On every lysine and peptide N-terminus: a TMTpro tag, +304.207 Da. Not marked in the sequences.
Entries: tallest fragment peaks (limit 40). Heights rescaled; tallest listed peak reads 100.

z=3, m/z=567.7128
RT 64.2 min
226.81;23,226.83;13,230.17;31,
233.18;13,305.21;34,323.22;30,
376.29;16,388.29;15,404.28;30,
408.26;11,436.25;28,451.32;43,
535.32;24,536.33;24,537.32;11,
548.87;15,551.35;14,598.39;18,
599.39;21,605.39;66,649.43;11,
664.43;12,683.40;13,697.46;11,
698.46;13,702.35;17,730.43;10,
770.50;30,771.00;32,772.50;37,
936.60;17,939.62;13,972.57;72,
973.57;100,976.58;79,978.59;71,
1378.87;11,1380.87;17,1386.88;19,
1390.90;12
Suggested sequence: VFLKPGK
Probability: 0.95
PTMs: only the fixed ones
Chemical formula: C63[13C]21H140N12[15N]6O17
Precursor error: -0.3 ppm
Share of listed intensity explained: 22%
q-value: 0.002
From protein: Small ribosomal subunit protein uS9 (rpsI, Q6MQH4)
Measured neutral mass: 1700.117 Da
Residues whose order the peaks leave open: P5-G6
Peak identities: 305.21 [whole tag]; 376.29 [a1]; 404.28 [b1]; 451.32 [y1]; 548.87 [b4++]; 551.35 [b2]; 605.39 [y3]; 649.43 [y6++]; 664.43 [b3]

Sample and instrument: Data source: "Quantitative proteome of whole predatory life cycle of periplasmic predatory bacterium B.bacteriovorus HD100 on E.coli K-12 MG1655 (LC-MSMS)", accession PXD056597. The sample analysed here came from Bdellovibrio bacteriovorus HD100. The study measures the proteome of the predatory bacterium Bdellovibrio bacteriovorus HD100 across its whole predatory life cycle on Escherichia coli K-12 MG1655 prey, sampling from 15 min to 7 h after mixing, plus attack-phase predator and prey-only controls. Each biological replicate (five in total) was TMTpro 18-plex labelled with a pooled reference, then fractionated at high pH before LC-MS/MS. Proteolysis was carried out with trypsin. Spectra from Orbitrap Fusion Lumos.